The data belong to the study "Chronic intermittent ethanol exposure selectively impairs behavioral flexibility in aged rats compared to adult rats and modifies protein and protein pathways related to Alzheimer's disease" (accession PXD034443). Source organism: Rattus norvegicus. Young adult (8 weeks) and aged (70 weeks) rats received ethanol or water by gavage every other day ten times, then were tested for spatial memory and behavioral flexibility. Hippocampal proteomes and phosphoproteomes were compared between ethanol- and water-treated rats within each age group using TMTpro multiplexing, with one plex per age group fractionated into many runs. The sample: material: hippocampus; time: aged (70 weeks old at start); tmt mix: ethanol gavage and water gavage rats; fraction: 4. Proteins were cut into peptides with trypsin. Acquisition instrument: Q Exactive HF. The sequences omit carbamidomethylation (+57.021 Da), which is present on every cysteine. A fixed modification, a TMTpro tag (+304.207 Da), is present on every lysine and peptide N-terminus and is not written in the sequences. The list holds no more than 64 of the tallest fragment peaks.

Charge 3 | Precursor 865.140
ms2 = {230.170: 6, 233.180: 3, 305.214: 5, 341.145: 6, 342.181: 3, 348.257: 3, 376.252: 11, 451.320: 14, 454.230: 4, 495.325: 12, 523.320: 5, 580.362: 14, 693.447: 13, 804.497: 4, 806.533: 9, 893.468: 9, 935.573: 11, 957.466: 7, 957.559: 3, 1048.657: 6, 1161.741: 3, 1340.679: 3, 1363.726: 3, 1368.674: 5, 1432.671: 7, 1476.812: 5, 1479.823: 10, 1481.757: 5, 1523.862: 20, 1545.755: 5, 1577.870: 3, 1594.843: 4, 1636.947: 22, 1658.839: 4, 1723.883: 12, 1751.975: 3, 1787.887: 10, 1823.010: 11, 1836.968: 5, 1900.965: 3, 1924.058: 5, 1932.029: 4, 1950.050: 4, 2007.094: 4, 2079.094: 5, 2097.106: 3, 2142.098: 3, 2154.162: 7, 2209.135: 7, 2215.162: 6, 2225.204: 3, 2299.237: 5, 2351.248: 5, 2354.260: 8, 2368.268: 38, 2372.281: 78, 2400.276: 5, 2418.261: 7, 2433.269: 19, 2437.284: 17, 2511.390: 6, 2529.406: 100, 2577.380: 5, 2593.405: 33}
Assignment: AFM[+15.9949]TADLPNELIELLEK with a sodium ion in place of a proton (+21.982 Da); the site is not settled
Probability: 0.90
Observed mass: 2592.398 Da
Matched peaks:
305.214: tag ion
348.257: a1
376.252: b1
451.320: y1
495.325: a2
523.320: b2
580.362: y2
693.447: y3
806.533: y4
893.468: b6-CH4SO
935.573: y5
957.466: b6
1048.657: y6
1161.741: y7
1368.674: b10-CH4SO
1432.671: b10
1481.757: b11-CH4SO
1523.862: y10
1545.755: b11
1594.843: b12-CH4SO
1636.947: y11
1658.839: b12
1723.883: b13-CH4SO
1751.975: y12
1787.887: b13
1823.010: y13
1836.968: b14-CH4SO
1900.965: b14
1924.058: y14
1950.050: b15-CH4SO
2007.094: y15-CH4SO
2079.094: b16-CH4SO
2154.162: y16-CH4SO
2593.405: precursor